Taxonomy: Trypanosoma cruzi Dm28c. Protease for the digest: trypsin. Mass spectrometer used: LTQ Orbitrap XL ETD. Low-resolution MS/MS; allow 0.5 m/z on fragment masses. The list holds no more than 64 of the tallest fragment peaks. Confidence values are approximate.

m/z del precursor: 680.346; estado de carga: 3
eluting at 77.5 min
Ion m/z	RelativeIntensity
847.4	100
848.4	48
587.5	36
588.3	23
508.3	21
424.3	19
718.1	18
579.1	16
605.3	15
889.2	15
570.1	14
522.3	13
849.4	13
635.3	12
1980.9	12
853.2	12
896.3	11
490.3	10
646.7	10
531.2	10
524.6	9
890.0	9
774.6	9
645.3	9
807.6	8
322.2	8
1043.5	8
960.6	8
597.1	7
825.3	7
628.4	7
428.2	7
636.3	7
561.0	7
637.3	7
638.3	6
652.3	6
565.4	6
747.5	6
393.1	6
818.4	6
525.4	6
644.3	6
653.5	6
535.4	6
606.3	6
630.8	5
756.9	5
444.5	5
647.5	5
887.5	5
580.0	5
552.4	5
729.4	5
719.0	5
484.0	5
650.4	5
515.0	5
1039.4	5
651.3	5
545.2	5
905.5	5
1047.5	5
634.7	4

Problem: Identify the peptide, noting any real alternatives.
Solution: DFQTIAAASSSLPIFWER, probability 99%

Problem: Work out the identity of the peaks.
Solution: 847.4 y6, 848.4 y6 isotope, 587.5 b12-H2O²⁺ or b5-H2O, 424.3 y6²⁺, 718.1 y13²⁺, 605.3 b5, 889.2 y16²⁺, 490.3 y3, 646.7 y11²⁺, 531.2 b11-H2O²⁺, 524.6 y8²⁺, 774.6 y14²⁺, 645.3 b13²⁺, 960.6 y7, 597.1 b12²⁺, 747.5 b7, 818.4 b8, 606.3 b5 isotope, 887.5 b9-H2O, 729.4 b7-H2O, 905.5 b9, 1047.5 y8

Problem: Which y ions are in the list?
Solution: y3, y6, y7, y8, y11, y13, y14 and y16.